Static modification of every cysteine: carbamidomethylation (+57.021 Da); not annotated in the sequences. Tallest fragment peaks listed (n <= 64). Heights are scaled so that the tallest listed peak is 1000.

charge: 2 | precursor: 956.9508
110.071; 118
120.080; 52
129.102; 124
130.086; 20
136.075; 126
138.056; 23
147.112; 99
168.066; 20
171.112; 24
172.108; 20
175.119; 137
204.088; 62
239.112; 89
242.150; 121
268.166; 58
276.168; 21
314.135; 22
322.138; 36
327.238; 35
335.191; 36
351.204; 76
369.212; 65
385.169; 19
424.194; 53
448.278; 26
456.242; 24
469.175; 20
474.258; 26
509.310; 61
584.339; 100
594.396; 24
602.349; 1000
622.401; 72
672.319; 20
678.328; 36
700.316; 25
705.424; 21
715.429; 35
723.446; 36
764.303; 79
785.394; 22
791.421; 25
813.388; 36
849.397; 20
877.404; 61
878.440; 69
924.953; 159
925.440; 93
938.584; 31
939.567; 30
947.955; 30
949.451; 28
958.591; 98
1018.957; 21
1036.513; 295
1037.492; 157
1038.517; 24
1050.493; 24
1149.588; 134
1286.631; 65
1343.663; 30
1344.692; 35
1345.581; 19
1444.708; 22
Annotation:
  110.07 imm H
  136.08 imm Y
  175.12 y1
  276.17 y2
  322.14 b3
  469.18 b4
  678.33 y5
  764.30 b7
  791.42 y6
  813.39 b8-CH4SO
  849.40 a8
  877.40 b8
  878.44 y7
  924.95 precursor-CH4SO²⁺
  947.96 precursor-H2O²⁺
  1036.51 y9
  1149.59 y10
  1286.63 y11
  1343.66 y12
  1444.71 y13
Candidate: TGYM[Oxidation]TGHISASICELTR
Match probability: 99%
Modifications: oxidation on M4; Formula: C79H129N23O28S2; Theoretical neutral mass: 1911.8819 Da; Bond coverage: 11 of 16

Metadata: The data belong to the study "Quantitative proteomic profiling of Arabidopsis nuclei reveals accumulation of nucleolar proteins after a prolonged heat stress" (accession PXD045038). Taxon: Arabidopsis thaliana. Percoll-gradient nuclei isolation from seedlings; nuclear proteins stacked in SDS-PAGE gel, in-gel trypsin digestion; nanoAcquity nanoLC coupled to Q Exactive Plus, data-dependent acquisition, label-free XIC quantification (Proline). Conditions of this sample: strain: Col-0; material: seedling nuclei; time: 15-day-old seedlings; medium: MS medium with 1% sucrose; extract: nuclear protein extract. The protease used was trypsin. Acquired on Q Exactive Plus.